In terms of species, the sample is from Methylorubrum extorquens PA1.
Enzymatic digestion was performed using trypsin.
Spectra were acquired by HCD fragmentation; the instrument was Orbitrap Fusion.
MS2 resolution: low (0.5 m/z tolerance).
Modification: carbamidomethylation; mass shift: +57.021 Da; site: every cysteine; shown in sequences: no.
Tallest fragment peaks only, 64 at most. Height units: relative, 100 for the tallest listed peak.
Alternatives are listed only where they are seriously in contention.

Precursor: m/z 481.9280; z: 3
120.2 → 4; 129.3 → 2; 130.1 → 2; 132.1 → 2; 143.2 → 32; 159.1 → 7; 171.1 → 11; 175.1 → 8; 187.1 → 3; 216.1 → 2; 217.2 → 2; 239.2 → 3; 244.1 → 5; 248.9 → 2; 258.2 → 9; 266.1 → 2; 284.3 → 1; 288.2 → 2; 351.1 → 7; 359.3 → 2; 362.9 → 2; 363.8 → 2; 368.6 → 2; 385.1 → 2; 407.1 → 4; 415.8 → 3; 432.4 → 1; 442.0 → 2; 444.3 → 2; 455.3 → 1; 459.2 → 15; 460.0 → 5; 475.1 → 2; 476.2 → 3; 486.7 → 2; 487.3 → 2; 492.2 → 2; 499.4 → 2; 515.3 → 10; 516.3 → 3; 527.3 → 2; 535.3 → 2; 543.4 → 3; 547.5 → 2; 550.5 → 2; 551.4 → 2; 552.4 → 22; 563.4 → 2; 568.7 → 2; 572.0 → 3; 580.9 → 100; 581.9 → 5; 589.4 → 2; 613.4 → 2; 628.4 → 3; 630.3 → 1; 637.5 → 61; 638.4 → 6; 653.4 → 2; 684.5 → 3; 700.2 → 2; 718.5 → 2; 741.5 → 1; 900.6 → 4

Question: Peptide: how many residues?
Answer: Length: 13 residues.

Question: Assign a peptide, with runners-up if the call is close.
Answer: GLLGWSEADLARR
Confidence: 99%

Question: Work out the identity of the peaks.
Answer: a2 (143.2) | Imm-W (159.1) | b2 (171.1) | y1 (175.1) | y4^2+ (258.2) | y6^2+ (351.1) | y7^2+ (415.8) | y8^2+ (459.2) | y4 (515.3) | y4 isotope (516.3) | b5 (527.3) | y9^2+ (552.4) | y10^2+ (580.9) | y5-NH3 (613.4) | y11^2+ (637.5)

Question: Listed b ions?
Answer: b2 and b5.